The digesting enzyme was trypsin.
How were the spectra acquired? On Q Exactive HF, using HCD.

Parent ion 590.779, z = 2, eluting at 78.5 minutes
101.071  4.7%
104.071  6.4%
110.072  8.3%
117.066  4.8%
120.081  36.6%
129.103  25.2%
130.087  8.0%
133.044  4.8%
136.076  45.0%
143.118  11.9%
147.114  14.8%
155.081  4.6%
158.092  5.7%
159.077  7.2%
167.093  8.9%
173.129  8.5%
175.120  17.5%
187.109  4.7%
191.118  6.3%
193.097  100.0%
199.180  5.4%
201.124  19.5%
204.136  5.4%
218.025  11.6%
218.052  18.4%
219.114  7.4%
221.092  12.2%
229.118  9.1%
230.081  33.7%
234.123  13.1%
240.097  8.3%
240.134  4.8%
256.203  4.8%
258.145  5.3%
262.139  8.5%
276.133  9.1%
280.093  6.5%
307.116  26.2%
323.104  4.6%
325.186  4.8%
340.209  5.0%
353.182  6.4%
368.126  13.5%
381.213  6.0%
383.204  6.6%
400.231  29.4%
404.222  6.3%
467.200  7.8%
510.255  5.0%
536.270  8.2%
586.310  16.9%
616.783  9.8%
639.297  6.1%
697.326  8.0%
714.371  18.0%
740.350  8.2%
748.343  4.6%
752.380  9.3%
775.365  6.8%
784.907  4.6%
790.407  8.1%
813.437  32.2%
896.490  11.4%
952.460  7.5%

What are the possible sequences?
1. [Carbamidomethyl]-YM[Oxidation]VQWPGAR: probable, 90%

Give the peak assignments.
| m/z | ion |
|---|---|
| 175.120 | y1 |
| 400.231 | y4 |
| 586.310 | y5 |
| 714.371 | y6 |
| 813.437 | y7 |
| 221.092 | b1 |
| 368.126 | b2 |
| 467.200 | b3 |
| 158.092 | y1-NH3 |
| 383.204 | y4-NH3 |
| 193.097 | a1 |
| 101.071 | imm Q |
| 136.076 | imm Y |

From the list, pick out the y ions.
y1, y4, y5, y6 and y7.

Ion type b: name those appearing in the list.
b1, b2 and b3.